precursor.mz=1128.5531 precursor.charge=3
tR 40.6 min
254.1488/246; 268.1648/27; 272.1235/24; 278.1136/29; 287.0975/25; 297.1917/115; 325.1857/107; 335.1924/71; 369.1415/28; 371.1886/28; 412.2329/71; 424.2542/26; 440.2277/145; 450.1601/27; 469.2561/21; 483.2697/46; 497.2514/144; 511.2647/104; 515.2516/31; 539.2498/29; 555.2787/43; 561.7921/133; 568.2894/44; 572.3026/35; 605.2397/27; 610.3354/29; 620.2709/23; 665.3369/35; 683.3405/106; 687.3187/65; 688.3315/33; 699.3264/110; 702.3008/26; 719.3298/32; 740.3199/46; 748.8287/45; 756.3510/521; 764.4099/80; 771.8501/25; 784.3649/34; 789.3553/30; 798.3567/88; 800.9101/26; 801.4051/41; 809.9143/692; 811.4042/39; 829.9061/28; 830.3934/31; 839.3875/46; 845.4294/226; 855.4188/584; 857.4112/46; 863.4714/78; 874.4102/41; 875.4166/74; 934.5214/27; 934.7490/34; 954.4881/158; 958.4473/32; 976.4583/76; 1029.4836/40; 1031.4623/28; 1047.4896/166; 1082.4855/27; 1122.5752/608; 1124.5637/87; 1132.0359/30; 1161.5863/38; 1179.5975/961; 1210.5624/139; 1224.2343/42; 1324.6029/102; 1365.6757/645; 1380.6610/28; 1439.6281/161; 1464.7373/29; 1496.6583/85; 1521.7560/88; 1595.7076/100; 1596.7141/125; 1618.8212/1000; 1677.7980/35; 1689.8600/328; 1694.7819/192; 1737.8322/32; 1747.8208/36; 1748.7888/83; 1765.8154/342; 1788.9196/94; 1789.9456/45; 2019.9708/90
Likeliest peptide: SLNKEDSTTAYNN[Deamidated]GVVAPGVWGPAVVGGSGYSTK
Conf.: 98%
Molecular formula: C148H227N39O52; Monoisotopic mass: 3382.6317 Da; Matched intensity: 87%; Bonds covered: 23 of 33; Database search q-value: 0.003; Taxon: Nezara viridula; Order taken from the database: S1-E5, S7-T8, P23-A24, G28-S29, G30-Y31, S32-K34
Fragment annotation: internal PGV = 254.1488; internal VAP = 268.1648; internal N[Deamidated]GV = 272.1235; internal YN = 278.1136; internal NN[Deamidated]G = 287.0975; internal VAPG = 325.1857; y3 = 335.1924; internal N[Deamidated]GVV = 371.1886; internal PAVVG = 424.2542; internal PGVW = 440.2277; internal YNN[Deamidated]G = 450.1601; internal PGVWG = 497.2514; b10-H2O²⁺ = 515.2516; y5 = 555.2787; y12²⁺ = 561.7921; b5 = 572.3026; y14²⁺ = 683.3405; b6 = 687.3187; y7 = 699.3264; b14-NH3²⁺ = 740.3199; b14²⁺ = 748.8287; y8 = 756.3510; b15-H2O²⁺ = 789.3553; b15²⁺ = 798.3567; y17-H2O²⁺ = 800.9101; y17-NH3²⁺ = 801.4051; y17²⁺ = 809.9143; b16-NH3²⁺ = 839.3875; y18²⁺ = 845.4294; y9 = 855.4188; b8-H2O = 857.4112; b17-H2O²⁺ = 874.4102; b8 = 875.4166; y10 = 954.4881; b9-H2O = 958.4473; b9 = 976.4583; b10-H2O = 1029.4836; b10 = 1047.4896; y12 = 1122.5752; y13-H2O = 1161.5863; y13 = 1179.5975; b11 = 1210.5624; b12 = 1324.6029; y14 = 1365.6757; b13 = 1439.6281; y15 = 1464.7373; b14 = 1496.6583; y16 = 1521.7560; b15 = 1595.7076; b15 isotope = 1596.7141; y17 = 1618.8212; y18 = 1689.8600; b16 = 1694.7819; a17 = 1737.8322; b17-H2O = 1747.8208; b17-NH3 = 1748.7888; b17 = 1765.8154; y19 = 1788.9196

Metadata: The analysed material came from Nezara viridula. Recorded for this sample: material: salivary glands; sex and stage: mature female; extract: soluble protein extract, trypsin digest. The protease used was trypsin. Acquisition instrument: Q Exactive Plus.